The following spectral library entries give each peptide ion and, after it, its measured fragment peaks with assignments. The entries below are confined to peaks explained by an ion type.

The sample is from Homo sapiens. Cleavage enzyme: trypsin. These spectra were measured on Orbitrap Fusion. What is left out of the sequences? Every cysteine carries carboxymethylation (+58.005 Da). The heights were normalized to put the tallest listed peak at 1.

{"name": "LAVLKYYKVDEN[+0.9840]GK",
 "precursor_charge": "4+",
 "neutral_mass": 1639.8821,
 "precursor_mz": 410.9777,
 "mz": [129.102, 130.086, 136.076, 147.113, 157.134, 185.128, 186.125, 187.108, 204.135, 319.162, 405.253, 430.193, 431.188, 448.207, 455.233, 477.233, 554.299, 558.768, 563.236, 568.320, 622.813, 644.299, 662.305, 679.359, 790.399, 953.467, 1116.528],
 "i": [1.000, 0.099, 0.202, 0.098, 0.165, 0.094, 0.034, 0.046, 0.373, 0.127, 0.036, 0.117, 0.036, 0.140, 0.058, 0.041, 0.042, 0.082, 0.146, 0.036, 0.087, 0.055, 0.183, 0.095, 0.135, 0.098, 0.090],
 "ann": ["y1-H2O", "y1-NH3", "imm. Y", "y1", "a2", "b2", "y2-H2O", "y2-NH3", "y2", "y3", "LKY internal", "y4-H2O", "y4-NH3", "y4", "KYY internal", "y8^2", "YYKV internal", "y9^2", "y5", "LKYY internal", "y10^2", "y6-H2O", "y6", "y11^2", "y7", "y8", "y9"]}
How sure: 99%